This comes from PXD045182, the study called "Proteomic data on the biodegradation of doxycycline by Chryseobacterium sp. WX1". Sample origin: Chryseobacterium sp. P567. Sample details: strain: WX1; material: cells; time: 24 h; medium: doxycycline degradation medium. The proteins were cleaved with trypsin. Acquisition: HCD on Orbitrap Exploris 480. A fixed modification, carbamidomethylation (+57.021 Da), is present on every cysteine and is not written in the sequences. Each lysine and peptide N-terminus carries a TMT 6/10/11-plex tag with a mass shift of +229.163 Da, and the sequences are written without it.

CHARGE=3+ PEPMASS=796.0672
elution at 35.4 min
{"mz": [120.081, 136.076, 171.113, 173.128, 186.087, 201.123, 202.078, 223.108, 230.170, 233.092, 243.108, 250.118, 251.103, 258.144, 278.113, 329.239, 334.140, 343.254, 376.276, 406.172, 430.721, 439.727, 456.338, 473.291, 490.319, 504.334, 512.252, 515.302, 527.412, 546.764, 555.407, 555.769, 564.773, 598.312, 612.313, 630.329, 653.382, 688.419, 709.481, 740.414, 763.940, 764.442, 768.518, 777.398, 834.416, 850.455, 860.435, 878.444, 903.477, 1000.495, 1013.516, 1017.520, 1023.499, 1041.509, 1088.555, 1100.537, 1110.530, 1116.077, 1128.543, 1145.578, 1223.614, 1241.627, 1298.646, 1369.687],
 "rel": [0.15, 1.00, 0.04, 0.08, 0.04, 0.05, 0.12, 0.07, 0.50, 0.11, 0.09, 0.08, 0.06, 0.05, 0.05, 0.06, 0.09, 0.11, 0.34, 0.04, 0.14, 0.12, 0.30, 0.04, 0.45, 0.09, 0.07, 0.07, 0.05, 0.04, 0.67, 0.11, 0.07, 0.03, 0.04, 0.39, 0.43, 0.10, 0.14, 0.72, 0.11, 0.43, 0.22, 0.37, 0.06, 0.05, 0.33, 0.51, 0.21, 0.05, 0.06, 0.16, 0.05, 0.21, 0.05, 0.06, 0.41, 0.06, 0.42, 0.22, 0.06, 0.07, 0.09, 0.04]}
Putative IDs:
1. VGEDFTYSIGANYSYNK: firm, 99%
Mods: only the fixed ones
Chemical formula: C103[13C]8H162N22[15N]2O34
Precursor error: -4.0 ppm
Explained intensity: 72%
From protein: SusC/RagA family TonB-linked outer membrane protein (EU348_03050, A0A411DIJ2)
Order taken from the database: G2-E3
What each peak is:
120.081 immonium F
136.076 immonium Y
171.113 internal IG
173.128 internal SI-CO
186.087 internal AN
201.123 internal SI
223.108 internal YS-CO
230.170 tag ion
233.092 internal YS-H2O
243.108 internal GAN
250.118 internal NY-CO
251.103 internal YS
258.144 internal SIG
278.113 internal NY
329.239 b(1)
376.276 y(1)
406.172 internal GANY
473.291 y(2)-NH3
490.319 y(2)
515.302 b(3)
612.313 b(4)-H2O
630.329 b(4)
653.382 y(3)
740.414 y(4)
777.398 b(5)
850.455 a(6)
860.435 b(6)-H2O
878.444 b(6)
903.477 y(5)
1000.495 y(6)-NH3
1013.516 a(7)
1017.520 y(6)
1023.499 b(7)-H2O
1041.509 b(7)
1088.555 y(7)
1110.530 b(8)-H2O
1128.543 b(8)
1145.578 y(8)
1223.614 b(9)-H2O
1241.627 b(9)
1298.646 b(10)
1369.687 b(11)